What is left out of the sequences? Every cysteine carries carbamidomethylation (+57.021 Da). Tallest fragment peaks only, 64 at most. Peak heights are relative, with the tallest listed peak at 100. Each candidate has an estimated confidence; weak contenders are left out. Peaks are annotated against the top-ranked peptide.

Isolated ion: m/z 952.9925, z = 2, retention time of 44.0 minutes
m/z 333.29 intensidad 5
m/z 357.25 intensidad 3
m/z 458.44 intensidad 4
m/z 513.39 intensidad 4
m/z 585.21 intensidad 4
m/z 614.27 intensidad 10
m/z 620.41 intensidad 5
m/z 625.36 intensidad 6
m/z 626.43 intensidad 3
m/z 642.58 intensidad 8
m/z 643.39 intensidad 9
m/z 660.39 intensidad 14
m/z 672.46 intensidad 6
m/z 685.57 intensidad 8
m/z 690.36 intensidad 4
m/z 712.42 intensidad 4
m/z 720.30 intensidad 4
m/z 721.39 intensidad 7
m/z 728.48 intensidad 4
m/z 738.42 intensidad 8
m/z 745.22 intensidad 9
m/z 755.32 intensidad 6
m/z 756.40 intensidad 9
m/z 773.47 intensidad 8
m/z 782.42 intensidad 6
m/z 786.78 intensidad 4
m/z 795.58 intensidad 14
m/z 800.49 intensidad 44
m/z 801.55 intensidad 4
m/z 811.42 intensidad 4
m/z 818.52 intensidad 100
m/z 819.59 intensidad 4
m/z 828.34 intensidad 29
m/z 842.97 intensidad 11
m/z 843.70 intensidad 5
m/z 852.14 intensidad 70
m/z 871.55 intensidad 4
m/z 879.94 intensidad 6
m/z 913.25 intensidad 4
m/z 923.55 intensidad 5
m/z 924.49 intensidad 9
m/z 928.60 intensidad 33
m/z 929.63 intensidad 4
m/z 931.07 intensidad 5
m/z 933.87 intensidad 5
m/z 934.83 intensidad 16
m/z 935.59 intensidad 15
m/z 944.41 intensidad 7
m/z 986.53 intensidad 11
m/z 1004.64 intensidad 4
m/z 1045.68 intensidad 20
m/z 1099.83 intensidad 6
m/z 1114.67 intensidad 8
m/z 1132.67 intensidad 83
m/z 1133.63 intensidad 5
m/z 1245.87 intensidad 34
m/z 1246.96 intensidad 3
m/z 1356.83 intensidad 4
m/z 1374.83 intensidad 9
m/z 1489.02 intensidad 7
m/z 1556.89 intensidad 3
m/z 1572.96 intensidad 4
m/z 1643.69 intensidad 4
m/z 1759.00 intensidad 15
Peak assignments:
y3 333.29
y6 620.41
y7 721.39
y8 818.52
y10 1045.68
y11 1132.67
y12 1245.87
y13 1374.83
y14++ 745.22
y15++ 795.58
y16++ 852.14
b6 660.39
b7 773.47
b17 1759.00
y8-H2O 800.49
y9-H2O 928.60
y11-H2O 1114.67
y13-H2O 1356.83
y16-H2O++ 842.97
b5-H2O 513.39
b7-H2O 755.32
b7-NH3 756.40
b6-NH3 or b12++ 643.39
y8 13C 819.59
y11 13C 1133.63
y12 13C 1246.96
Leading candidate: SDITNEISVKPTSSIADK 99%
PTMs: none
Elemental formula: C80H137N21O32
Monoisotopic mass: 1903.9739 Da
Error: -1.8 ppm
Matched intensity: 68%
Bonds covered: 12 of 17
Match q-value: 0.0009
From protein: Protein SPA2 (SPA2, P23201)
Taxon: Saccharomyces cerevisiae

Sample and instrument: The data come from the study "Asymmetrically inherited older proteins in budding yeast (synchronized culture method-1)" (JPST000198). The sample was obtained from Saccharomyces cerevisiae. Recorded for this sample: material: daughter cells; treatment: alpha-factor synchronization; time: one cell cycle after G1 release; fraction: fraction 4. The sample was digested using trypsin. Tandem mass spectra were obtained on LTQ Orbitrap. The fragment scans are low resolution (about ±0.5 m/z).